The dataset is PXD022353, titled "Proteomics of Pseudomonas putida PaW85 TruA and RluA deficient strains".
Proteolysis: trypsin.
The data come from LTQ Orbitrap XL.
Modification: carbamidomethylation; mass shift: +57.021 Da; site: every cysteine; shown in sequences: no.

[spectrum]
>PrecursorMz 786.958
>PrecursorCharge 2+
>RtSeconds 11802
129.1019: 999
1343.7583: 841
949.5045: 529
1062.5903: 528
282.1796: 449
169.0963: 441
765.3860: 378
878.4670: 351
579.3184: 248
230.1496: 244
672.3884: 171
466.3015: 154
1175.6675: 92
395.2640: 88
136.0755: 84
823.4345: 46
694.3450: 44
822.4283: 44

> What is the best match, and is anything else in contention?
TKPAILALADGSIFR
Probability correct: 0.99

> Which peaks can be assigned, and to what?
1343.7583 y13
949.5045 y9
1062.5903 y10
282.1796 internal PAI
169.0963 internal PA
765.3860 y7
878.4670 y8
579.3184 y5
230.1496 b2
672.3884 y13^2
466.3015 internal PAILA
1175.6675 y11
395.2640 internal PAIL
694.3450 y6

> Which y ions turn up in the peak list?
y5, y6, y7, y8, y9, y10, y11 and y13.

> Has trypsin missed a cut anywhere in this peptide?
Missed cleavages: none.

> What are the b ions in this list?
b2.

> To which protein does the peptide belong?
Carbamoyl phosphate synthase small chain (carA, Q88DU5), residues 2 to 16.